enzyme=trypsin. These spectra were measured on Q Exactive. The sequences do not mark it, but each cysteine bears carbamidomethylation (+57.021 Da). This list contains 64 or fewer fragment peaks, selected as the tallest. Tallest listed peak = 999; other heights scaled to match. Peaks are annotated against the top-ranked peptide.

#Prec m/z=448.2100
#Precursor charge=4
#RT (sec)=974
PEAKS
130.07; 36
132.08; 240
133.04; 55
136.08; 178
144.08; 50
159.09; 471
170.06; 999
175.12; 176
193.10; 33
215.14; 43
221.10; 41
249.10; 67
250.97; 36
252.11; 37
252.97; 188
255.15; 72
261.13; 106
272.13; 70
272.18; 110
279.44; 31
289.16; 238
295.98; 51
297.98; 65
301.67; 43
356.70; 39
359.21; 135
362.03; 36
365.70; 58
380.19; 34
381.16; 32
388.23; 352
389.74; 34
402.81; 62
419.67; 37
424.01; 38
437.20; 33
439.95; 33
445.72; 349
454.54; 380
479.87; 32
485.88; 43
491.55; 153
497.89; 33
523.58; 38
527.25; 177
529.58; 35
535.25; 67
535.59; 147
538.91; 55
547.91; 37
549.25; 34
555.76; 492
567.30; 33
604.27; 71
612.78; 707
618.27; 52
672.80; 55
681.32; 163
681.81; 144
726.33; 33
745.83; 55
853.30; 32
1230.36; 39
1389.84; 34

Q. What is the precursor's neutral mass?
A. 1788.811 Da = 4 × (m/z − 1.00728).

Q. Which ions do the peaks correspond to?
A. 612.78: y10^2, 555.76: y9^2, 159.09: immonium W, 454.54: y11^3, 445.72: y7^2, 136.08: immonium Y, 527.25: y8^2, 175.12: y1, 681.32: y11^2, 359.21: y3, 272.18: a2, 604.27: y10-NH3^2, 535.25: y13^3, 365.70: y6^2, 133.04: immonium C(cam), 745.83: y12^2, 672.80: y11-NH3^2, 301.67: y5^2, 356.70: y6-H2O^2, 252.11: internal HN, 380.19: internal IEH, 437.20: y7-NH3^2, 381.16: internal EHN

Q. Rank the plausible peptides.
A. WIEHNGYCQSRPSR [99%]